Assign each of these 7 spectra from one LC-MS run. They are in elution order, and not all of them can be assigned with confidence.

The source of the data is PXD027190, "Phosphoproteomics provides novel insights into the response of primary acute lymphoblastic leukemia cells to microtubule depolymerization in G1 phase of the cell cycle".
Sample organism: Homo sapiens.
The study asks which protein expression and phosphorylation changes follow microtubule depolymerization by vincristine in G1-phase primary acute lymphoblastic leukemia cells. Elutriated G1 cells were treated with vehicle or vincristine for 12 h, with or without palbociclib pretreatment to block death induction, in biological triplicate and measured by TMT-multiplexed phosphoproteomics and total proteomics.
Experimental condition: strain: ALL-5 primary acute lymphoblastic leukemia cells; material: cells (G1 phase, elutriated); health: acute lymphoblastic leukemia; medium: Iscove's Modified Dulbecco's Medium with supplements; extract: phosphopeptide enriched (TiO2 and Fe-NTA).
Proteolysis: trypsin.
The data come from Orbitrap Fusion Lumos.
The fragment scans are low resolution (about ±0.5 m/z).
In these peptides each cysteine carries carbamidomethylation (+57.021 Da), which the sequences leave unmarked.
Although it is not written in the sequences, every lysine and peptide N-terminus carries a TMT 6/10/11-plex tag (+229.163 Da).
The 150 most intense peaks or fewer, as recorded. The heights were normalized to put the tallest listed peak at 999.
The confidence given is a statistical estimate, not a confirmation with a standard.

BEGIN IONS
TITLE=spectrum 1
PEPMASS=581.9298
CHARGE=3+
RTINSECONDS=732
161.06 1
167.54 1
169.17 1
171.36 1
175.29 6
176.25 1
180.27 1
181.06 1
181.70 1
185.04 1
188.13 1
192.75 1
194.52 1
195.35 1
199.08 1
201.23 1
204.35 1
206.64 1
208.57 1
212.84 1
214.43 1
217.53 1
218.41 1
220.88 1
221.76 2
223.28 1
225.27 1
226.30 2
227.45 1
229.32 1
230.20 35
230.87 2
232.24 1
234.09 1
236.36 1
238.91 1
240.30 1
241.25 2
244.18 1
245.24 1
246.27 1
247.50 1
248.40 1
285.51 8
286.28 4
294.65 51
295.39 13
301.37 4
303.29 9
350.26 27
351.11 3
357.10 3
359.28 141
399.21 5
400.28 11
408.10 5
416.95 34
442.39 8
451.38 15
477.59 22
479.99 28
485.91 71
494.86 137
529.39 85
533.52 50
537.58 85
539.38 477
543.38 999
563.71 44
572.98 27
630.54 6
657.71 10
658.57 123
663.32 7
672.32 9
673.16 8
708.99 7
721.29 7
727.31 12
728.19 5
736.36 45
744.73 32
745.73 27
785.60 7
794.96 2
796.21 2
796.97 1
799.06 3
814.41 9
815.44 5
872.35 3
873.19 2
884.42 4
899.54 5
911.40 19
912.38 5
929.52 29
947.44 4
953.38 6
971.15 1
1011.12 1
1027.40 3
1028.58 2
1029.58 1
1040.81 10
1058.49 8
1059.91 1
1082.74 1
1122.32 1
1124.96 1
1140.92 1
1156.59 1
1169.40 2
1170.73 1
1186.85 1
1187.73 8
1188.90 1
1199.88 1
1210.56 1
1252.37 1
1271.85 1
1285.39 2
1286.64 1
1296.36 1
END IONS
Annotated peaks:
  230.20 y3++
  359.28 y5++
  416.95 y6++
  543.38 y8++
  529.39 b3
  658.57 b4
  494.86 y8-H3PO4++
  929.52 b7-H3PO4
  736.36 b11-H3PO4++
Peptide: AVEESS(ph)DEERQR (0.95); or AVEES(ph)SDEERQR (0.05)
The peaks do not settle the modification site.
Molecular formula: C63[13C]4H112N20[15N]O31P | Precursor mass error: +0.0 ppm | Matched intensity: 56%

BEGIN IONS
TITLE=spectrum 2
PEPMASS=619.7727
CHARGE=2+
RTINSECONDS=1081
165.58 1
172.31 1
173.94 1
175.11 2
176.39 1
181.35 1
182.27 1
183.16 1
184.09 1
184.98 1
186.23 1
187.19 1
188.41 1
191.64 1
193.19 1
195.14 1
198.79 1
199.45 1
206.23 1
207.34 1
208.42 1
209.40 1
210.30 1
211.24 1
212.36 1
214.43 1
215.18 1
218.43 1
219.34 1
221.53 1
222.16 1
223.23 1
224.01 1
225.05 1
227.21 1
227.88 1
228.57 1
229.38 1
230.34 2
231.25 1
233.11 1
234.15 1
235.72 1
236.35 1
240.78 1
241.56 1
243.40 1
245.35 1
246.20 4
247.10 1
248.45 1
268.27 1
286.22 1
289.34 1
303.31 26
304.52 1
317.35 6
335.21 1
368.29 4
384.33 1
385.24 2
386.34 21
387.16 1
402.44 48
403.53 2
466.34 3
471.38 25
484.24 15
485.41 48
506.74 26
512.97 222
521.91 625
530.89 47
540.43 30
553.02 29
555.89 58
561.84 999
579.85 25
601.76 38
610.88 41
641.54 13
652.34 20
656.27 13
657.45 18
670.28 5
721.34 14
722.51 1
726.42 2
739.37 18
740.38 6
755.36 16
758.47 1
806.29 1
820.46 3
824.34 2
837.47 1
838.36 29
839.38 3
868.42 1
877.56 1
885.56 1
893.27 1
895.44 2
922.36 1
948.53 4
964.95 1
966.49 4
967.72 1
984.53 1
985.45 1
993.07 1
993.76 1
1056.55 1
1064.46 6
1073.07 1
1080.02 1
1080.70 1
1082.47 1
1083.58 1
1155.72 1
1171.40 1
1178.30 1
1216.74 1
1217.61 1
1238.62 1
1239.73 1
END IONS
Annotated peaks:
  303.31 y3
  402.44 y4
  471.38 y5-H3PO4
  386.34 b2-H3PO4
  485.41 b3-H3PO4
  838.36 b6-H3PO4
  610.88 p-H2O++
  387.16 b2-H3PO4 M+1
  403.53 y4 M+1
  839.38 b6-H3PO4 M+1
Peptide: SS(ph)VSS(ph)VGAR (0.30); or S(ph)SVSS(ph)VGAR (0.20); or SS(ph)VS(ph)SVGAR (0.20); or S(ph)SVS(ph)SVGAR (0.15)
The peaks do not settle the modification site.

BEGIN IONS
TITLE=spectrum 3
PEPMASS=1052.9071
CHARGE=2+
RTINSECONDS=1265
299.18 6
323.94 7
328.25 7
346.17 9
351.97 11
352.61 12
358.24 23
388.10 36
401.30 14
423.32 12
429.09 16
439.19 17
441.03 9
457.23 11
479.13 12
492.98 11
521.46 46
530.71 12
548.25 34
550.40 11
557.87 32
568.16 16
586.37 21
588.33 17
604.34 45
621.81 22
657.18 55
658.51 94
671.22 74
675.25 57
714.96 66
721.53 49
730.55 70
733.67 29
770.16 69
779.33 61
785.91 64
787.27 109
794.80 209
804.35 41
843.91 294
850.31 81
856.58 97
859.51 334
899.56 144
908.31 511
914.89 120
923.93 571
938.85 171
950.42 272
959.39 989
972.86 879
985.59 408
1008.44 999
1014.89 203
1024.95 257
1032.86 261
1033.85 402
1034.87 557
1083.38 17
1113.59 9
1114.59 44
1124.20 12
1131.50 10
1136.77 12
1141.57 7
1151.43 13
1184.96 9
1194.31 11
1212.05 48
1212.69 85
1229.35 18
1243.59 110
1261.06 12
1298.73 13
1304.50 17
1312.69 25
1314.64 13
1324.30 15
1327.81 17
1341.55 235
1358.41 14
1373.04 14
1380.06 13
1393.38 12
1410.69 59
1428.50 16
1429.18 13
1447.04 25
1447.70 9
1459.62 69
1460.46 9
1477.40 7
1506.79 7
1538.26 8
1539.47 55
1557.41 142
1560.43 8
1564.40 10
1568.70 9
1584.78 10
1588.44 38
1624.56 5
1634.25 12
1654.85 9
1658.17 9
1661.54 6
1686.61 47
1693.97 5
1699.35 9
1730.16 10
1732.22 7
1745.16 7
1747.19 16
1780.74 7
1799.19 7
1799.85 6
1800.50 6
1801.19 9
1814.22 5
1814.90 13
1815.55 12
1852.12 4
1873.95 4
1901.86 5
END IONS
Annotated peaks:
  548.25 y5
  358.24 b1
  521.46 b2
  658.51 b3
  787.27 b4
  1212.69 b7
  1341.55 b8
  714.96 b9++
  1557.41 b10
  779.33 b10++
  1686.61 b11
  843.91 b11++
  908.31 b12++
  972.86 b13++
  1008.44 b14++
  856.58 b5-H3PO4
  985.59 b6-H3PO4
  1114.59 b7-H3PO4
  557.87 b7-H3PO4++
  1243.59 b8-H3PO4
  1410.69 b9-H2O
  1459.62 b10-H3PO4
  1539.47 b10-H2O
  730.55 b10-H3PO4++
  1588.44 b11-H3PO4
  794.80 b11-H3PO4++
  859.51 b12-H3PO4++
  899.56 b12-H2O++
  923.93 b13-H3PO4++
  959.39 b14-H3PO4++
  1460.46 b10-H3PO4 M+1
Peptide: QYHES(ph)EEESEEEEAA (0.99)
Molecular formula: C80[13C]4H123N19[15N]O41P | Precursor mass error: -0.0 ppm | Matched intensity: 65%

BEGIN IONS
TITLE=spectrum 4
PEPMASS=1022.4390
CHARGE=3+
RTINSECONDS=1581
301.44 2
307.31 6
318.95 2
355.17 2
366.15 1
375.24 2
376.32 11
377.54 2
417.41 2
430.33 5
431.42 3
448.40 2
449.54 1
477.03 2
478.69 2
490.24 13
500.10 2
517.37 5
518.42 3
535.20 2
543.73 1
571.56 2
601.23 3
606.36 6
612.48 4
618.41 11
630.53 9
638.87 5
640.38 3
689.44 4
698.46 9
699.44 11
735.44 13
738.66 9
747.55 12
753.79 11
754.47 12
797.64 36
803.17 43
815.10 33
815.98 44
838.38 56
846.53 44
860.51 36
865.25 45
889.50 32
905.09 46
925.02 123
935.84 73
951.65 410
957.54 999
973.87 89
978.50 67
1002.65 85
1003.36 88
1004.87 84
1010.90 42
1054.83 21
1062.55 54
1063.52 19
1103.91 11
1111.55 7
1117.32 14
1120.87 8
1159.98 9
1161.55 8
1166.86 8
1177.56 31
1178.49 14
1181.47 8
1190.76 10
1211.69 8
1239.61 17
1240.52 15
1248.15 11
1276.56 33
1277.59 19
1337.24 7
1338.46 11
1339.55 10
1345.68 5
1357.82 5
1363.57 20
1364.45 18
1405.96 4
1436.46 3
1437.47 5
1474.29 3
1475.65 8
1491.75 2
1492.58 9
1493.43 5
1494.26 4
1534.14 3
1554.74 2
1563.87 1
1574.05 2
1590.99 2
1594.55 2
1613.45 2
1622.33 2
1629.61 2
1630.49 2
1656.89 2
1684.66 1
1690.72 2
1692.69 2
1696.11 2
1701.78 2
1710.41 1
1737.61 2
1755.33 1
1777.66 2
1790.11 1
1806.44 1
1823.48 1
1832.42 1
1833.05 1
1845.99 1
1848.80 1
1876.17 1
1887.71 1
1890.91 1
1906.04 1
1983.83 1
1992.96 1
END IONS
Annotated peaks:
  860.51 y5
  1062.55 y7
  1177.56 y8
  1276.56 y9
  1363.57 y10
  865.25 y13++
  1002.65 b15++
  957.54 y6-H2O
  803.17 b12-H3PO4++
  846.53 b13-H3PO4++
  935.84 b14-H2O++
  1054.83 b17-H3PO4++
  1063.52 y7 M+1
  1178.49 y8 M+1
  1277.59 y9 M+1
  1364.45 y10 M+1
Peptide: AES(ph)ISS(ph)DEEVHESVDSDNQQNK (0.65); or AESIS(ph)S(ph)DEEVHESVDSDNQQNK (0.25); or AES(ph)IS(ph)SDEEVHESVDSDNQQNK (0.05)
The peaks do not settle the modification site.

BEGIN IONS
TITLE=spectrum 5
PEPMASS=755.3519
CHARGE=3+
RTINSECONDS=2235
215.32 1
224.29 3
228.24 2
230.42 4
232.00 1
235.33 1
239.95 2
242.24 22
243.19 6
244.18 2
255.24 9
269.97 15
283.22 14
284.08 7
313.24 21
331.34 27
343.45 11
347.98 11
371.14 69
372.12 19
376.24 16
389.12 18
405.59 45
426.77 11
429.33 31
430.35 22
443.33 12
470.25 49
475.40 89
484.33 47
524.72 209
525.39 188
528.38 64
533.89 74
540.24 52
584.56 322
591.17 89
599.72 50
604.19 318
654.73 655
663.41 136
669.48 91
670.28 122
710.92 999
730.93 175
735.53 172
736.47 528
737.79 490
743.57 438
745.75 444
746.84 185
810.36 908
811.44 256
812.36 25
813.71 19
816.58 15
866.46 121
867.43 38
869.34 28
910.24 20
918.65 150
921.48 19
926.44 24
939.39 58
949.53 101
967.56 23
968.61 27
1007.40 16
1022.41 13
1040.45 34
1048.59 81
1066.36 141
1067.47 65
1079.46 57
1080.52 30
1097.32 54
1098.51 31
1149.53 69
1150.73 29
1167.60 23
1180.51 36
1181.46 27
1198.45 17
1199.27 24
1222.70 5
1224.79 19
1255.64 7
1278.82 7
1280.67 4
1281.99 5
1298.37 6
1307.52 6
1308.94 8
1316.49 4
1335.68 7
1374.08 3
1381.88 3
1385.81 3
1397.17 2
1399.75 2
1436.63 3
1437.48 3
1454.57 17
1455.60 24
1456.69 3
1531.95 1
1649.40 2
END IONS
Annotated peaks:
  429.33 y3
  528.38 y4
  810.36 y7
  405.59 y7++
  939.39 y8
  470.25 y8++
  1040.45 y9
  1097.32 y10
  599.72 y11++
  866.46 b5
  967.56 b6
  1066.36 b7
  1167.60 b8
  584.56 b8++
  663.41 b10++
  918.65 b15++
  331.34 y3-H3PO4
  1079.46 y10-H2O
  1180.51 y11-H2O
  735.53 b4-H2O
  736.47 b4-NH3
  949.53 b6-H2O
  968.61 b7-H3PO4
  1048.59 b7-H2O
  1149.53 b8-H2O
  604.19 b9-H2O++
  654.73 b10-H2O++
  591.17 y11-H2O++ or y11-NH3++
  811.44 y7 M+1
  867.43 b5 M+1
  1067.47 b7 M+1
  1080.52 y10-H2O M+1
  1098.51 y10 M+1
  1181.46 y11-H2O M+1
Peptide: S(ph)IQDLTVTGTEPGQVSS(ph)R (0.55); or S(ph)IQDLTVTGTEPGQVS(ph)SR (0.40)
The peaks do not settle the modification site.

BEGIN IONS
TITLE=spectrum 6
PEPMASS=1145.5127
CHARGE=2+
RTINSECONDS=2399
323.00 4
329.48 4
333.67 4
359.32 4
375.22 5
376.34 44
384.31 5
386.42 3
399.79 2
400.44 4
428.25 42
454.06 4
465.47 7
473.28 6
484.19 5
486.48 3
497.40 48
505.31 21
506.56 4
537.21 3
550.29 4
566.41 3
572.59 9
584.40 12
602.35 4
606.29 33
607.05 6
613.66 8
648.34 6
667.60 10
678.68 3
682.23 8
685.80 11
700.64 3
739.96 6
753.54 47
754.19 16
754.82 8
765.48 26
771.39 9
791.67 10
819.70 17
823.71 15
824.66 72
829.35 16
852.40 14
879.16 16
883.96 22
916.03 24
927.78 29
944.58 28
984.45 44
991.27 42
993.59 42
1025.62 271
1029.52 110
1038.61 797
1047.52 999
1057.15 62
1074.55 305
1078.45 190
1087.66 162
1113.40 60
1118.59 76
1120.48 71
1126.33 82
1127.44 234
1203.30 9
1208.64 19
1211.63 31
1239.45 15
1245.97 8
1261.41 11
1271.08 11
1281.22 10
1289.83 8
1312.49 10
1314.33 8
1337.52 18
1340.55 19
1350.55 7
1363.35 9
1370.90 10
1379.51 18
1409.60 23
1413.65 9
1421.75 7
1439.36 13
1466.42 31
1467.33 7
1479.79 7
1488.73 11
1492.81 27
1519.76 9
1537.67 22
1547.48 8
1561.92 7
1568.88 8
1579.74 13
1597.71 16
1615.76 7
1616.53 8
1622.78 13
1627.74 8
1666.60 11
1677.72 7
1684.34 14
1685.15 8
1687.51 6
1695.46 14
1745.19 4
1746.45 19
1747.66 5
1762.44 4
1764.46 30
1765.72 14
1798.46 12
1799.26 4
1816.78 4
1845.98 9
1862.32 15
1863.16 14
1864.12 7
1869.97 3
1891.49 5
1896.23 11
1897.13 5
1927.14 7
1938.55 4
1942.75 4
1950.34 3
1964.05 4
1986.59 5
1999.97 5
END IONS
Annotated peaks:
  376.34 y1
  505.31 y2
  753.54 y4
  824.66 y5
  1211.63 y8
  428.25 b2
  1466.42 b10
  1537.67 b11
  1409.60 y10-H3PO4
  497.40 b3-H3PO4
  584.40 b4-H3PO4
  765.48 b5-H2O
  852.40 b6-H3PO4
  1467.33 b10 M+1
Peptide: VVS(ph)STS(ph)EEEEAFTEK (0.75); or VVS(ph)ST(ph)SEEEEAFTEK (0.05)
The peaks do not settle the modification site.

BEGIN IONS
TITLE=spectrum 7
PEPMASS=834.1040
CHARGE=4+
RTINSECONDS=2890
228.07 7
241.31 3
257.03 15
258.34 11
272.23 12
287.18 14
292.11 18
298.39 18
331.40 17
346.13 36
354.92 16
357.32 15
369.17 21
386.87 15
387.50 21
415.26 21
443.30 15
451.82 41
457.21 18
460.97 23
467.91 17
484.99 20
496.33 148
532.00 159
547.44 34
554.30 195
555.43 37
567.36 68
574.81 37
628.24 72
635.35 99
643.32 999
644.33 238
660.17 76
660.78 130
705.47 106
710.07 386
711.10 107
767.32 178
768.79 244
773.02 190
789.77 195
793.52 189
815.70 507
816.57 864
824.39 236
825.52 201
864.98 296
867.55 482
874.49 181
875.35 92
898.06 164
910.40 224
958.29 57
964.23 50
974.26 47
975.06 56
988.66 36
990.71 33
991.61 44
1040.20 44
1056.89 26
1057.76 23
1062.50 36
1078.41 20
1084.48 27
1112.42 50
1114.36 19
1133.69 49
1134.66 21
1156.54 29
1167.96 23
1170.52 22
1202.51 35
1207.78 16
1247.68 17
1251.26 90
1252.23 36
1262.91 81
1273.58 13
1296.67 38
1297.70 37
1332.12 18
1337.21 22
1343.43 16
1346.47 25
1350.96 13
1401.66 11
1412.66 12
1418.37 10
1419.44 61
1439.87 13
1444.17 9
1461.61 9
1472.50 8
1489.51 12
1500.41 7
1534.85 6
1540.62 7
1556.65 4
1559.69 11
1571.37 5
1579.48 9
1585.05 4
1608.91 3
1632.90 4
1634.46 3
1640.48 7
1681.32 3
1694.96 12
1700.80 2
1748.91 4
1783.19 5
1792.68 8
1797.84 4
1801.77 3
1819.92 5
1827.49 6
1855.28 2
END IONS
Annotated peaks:
  346.13 y4
  643.32 y7
  705.47 b4
  991.61 b7
  496.33 b7++
  1062.50 b8
  532.00 b8++
  1133.69 b9
  710.07 b12++
  874.49 b15++
  910.40 b16++
  1296.67 b22++
  1202.51 y12-NH3
  1337.21 b23-H2O++
  644.33 y7 M+1
  1134.66 b9 M+1
Peptide: SDSWSQAAAEGVSELAES(ph)DSDCVPAEAGQA (0.30); or SDSWSQAAAEGVSELAESDS(ph)DCVPAEAGQA (0.20); or SDSWSQAAAEGVS(ph)ELAESDSDCVPAEAGQA (0.05)
The peaks do not settle the modification site.